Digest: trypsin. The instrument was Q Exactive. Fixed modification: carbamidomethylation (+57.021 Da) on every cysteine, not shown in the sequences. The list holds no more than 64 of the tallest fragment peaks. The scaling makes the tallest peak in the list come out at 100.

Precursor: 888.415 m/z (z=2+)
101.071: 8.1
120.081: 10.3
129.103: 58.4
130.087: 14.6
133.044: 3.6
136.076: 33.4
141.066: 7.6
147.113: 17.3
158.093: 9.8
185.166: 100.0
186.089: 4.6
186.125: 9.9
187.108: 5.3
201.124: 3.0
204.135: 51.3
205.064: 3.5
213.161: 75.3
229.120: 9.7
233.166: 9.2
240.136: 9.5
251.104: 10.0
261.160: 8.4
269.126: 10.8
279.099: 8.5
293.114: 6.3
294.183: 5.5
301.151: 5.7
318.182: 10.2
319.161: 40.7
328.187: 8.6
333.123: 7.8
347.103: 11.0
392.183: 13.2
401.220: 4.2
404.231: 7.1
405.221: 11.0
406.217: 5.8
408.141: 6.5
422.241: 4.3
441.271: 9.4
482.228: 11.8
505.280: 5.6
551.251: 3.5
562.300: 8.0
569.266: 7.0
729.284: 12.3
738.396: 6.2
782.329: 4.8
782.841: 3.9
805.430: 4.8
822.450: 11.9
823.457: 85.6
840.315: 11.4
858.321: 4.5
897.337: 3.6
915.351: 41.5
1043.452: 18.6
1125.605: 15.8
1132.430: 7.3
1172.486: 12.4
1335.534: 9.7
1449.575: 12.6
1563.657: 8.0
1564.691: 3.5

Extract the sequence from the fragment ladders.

The 2+ precursor at m/z 888.415 corresponds to a neutral mass of 1774.815 Da.

y ions, from the C-terminus, starting at water plus a proton (19.018):
y1 147.113: +128.095 = K
y2 204.135: +57.022 = G
y3 319.161: +115.026 = a gap consistent with D
y4 482.228: +163.067 = Y
y5 569.266: +87.038 = S
y6 729.284: +160.018 = C(+57.02)
y7 858.321: +129.037 = E
y8 915.351: +57.030 = G
y9 1043.452: +128.101 = K
y10 1172.486: +129.034 = E
y11 1335.534: +163.048 = Y
y13 1563.657: +228.123 = perhaps D + L/I, or E + V (order unknown)
Last y -> MH+ (whole peptide): 212.17 = perhaps L/I + V (order unknown)

The b ions, taken from the N-terminus, build up from a proton (1.007):
b2 213.161: +212.154 = perhaps L/I + V (order unknown)
b4 441.271: +228.110 = perhaps D + L/I, or E + V, or M + P (order unknown)

What the steps support is <gap 212.154><gap 228.110>YEKGECSY<gap 115.026>GK; they leave the rest open.

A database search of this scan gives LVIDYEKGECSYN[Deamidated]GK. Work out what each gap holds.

212.154 Da is LV, whose residues add up to 212.152.
228.110 Da is ID, whose residues add up to 228.111.
115.026 Da is N[Deamidated], whose residues add up to 115.027.
The peptide's calculated mass is 1774.808 Da.

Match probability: 99%
Labelled peaks:
  147.113 y1 +K
  204.135 y2 +G
  319.161 y3 +N[Deamidated]
  482.228 y4 +Y
  569.266 y5 +S
  729.284 y6 +C
  858.321 y7 +E
  915.351 y8 +G
  1043.452 y9 +K
  1172.486 y10 +E
  1335.534 y11 +Y
  1563.657 y13 +ID
  782.329 y13^2+
  213.161 b2 +LV
  441.271 b4 +ID
  129.103 y1-H2O
  130.087 y1-NH3
  186.125 y2-H2O
  187.108 y2-NH3
  301.151 y3-H2O
  551.251 y5-H2O
  840.315 y7-H2O
  897.337 y8-H2O
  422.241 b7-H2O^2+
  185.166 a2
  201.124 int. ID-CO
  229.120 int. ID
  251.104 int. SY
  279.099 int. DY
  293.114 int. YE
  328.187 int. VID
  347.103 int. GEC
  392.183 int. IDY
  408.141 int. DYE
  133.044 C(cam) immonium
  136.076 Y immonium